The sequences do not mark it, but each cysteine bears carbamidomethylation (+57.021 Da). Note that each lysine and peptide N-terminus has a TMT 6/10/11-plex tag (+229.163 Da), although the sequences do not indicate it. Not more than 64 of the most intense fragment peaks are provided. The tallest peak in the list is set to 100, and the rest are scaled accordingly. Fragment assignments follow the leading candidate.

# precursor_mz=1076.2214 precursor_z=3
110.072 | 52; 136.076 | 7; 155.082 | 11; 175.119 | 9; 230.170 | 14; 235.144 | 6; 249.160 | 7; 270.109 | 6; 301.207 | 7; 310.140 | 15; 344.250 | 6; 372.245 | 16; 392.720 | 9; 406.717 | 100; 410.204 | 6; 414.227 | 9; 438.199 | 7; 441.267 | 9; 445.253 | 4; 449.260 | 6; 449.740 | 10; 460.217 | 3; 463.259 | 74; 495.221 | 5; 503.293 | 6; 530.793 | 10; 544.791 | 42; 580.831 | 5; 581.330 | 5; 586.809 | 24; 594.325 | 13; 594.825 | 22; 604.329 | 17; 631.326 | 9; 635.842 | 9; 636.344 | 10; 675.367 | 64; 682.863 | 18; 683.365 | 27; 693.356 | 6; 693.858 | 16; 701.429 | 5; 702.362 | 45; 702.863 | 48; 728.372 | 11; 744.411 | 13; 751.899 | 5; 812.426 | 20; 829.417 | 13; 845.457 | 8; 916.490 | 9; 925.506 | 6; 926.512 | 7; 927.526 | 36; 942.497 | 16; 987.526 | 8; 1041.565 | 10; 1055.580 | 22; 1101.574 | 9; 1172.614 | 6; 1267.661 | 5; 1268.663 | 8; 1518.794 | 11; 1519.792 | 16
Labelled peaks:
175.119	y1
503.293	y5
701.429	y7
927.526	y9
1055.580	y11
1267.661	y13
682.863	y14++
1518.794	y16
916.490	y19++
301.207	b1
372.245	b2
460.217	b6++
702.362	y15-H2O++
702.863	y15-NH3++
344.250	a2
270.109	int. PDG
310.140	int. PPD
438.199	int. PPDGA
110.072	imm(H)
136.076	imm(Y)
230.170	intact tag
683.365	y14++ M+1
1268.663	y13 M+1
1519.792	y16 M+1
Sequence: AACYAH[Oxidation]LYVTDVVPGPPDGAPEVVAVTGR
Estimated probability: 25%
Lower-ranked matches: AACYAHLYVTDVVP[Oxidation]GPPDGAPEVVAVTGR (10%)
The fragments leave the site open.

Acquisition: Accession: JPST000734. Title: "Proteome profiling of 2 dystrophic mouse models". The sample comes from Mus musculus. Digestion: trypsin. Instrument: Q Exactive; fragmentation: HCD.